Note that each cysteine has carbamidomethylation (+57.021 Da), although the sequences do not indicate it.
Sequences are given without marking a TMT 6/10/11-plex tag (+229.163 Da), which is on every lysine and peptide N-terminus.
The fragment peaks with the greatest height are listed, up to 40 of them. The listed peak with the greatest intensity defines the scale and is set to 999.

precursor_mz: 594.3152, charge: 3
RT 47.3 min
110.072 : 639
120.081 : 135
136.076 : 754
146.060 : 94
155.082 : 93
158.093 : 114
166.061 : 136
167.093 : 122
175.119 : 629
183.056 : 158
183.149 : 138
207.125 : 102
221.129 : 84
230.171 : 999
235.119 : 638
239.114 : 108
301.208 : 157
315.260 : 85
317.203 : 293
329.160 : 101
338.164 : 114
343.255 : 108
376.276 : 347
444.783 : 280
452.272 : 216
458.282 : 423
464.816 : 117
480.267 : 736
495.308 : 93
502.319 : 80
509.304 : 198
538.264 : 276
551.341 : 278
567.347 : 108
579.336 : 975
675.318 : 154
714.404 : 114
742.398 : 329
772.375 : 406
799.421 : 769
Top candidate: SYVYGPIPHTFDR (confidence 99%)
Modifications: only the fixed ones
Elemental formula: C81[13C]4H122N19[15N]O22
Theoretical neutral mass: 1779.9147 Da
Mass error: +5.1 ppm
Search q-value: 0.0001
Source protein: Cytochrome c oxidase subunit 4 isoform 1, mitochondrial (Cox4i1, P19783)
Position in protein: 123-135
Measured neutral mass: 1779.924 Da
Annotation:
230.171	tag ion
579.336	b3
799.421	b5
136.076	imm. Y
480.267	b2
110.072	imm. H
235.119	int PH
175.119	y1
772.375	y6
742.398	b4
317.203	b1
551.341	a3
538.264	y4
452.272	a2
675.318	y5
120.081	imm. F
338.164	y5^2+
158.093	y1-NH3
714.404	a4
239.114	int HT
207.125	int PH-CO
329.160	y5-H2O^2+
155.082	int GP

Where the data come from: Species of origin: Mus musculus. The sample: material: skeletal muscle. Digestion enzyme: trypsin. The experiment used Q Exactive HF as its mass spectrometer.